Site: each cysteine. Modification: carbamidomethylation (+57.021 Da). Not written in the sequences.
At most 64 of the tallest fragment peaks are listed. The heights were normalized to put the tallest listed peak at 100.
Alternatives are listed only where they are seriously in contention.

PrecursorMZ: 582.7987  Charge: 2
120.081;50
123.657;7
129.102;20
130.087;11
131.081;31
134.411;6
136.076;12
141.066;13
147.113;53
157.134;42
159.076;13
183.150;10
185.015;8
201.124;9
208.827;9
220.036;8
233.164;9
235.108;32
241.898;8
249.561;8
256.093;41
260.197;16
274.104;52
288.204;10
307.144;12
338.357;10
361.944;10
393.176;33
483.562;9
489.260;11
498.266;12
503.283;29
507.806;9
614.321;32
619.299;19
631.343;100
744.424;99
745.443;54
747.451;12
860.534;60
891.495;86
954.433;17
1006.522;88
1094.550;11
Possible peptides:
#1 ASDFIQNELK [99%]
Precursor error: +0.5 ppm; Matched intensity: 59%; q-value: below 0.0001; From protein: Uncharacterized protein LOC113501406 (LOC113501406, A0A7E5WC74)
Peaks accounted for:
147.113: y(1)
260.197: y(2)
503.283: y(4)
631.343: y(5)
744.424: y(6)
891.495: y(7)
1006.522: y(8)
159.076: b(2)
274.104: b(3)
129.102: y(1)-H2O
130.087: y(1)-NH3
141.066: b(2)-H2O
256.093: b(3)-H2O
131.081: a(2)
120.081: immonium F

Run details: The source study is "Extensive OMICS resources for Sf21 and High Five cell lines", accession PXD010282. Species in the dataset: Spodoptera frugiperda and Trichoplusia ni. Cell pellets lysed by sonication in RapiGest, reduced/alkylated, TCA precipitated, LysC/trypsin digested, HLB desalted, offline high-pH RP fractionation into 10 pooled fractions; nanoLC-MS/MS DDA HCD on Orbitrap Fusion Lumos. Recorded for this sample: strain: High Five; material: cells; extract: tryptic peptides, high pH reversed-phase prefractionated; method: MaxQuant Andromeda peak list, HCD FTMS. Enzymatic digestion was performed using trypsin. Processing: isotope clusters collapsed and converted to charge 1; other peaks left as measured.